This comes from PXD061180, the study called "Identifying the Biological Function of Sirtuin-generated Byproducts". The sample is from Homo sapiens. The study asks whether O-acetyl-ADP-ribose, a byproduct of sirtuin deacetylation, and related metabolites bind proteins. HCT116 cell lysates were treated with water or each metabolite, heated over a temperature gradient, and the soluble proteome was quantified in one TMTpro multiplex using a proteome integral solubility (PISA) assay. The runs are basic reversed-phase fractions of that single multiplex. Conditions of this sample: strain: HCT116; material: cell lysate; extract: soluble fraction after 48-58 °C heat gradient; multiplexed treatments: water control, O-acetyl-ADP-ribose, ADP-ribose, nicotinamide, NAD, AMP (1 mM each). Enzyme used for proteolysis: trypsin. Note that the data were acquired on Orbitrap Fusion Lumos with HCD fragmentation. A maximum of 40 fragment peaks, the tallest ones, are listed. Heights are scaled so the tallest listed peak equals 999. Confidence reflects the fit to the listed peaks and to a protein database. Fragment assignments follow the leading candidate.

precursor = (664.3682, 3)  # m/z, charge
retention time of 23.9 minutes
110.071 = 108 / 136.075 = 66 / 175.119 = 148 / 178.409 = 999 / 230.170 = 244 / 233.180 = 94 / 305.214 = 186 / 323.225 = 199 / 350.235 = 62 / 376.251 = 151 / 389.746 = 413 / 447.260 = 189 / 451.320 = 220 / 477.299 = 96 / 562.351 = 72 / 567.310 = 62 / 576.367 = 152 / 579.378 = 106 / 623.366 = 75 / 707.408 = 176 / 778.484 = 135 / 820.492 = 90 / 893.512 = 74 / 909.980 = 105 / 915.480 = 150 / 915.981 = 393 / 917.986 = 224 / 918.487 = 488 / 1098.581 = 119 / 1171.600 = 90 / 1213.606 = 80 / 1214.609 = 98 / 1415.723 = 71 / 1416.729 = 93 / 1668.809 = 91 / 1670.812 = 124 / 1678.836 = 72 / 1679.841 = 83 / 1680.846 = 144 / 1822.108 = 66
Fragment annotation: 175.119 (y1) | 778.484 (y4) | 389.746 (y4(2+)) | 893.512 (y5) | 447.260 (y5(2+)) | 1171.600 (y7) | 1415.723 (y9) | 376.251 (b1) | 477.299 (b2) | 576.367 (b3) | 707.408 (b4) | 820.492 (b5) | 1098.581 (b7) | 1213.606 (b8) | 136.075 (imm. Y) | 305.214 (intact tag) | 1214.609 (b8 13C) | 1416.729 (y9 13C)
ID: [+304.2071]-ATVMLYDDGNK[+304.2071]R (confidence 0.99)
Mods: a TMTpro tag on the N-terminus and a TMTpro tag on K11
Chemical formula: C74[13C]14H145N19[15N]4O26S
Monoisotopic mass: 1990.0803 Da
Error: +1.2 ppm
Share of listed intensity explained: 37%
Bond coverage: 8 of 11
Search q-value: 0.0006
Protein's organism: Homo sapiens
Precursor neutral mass: 1990.083 Da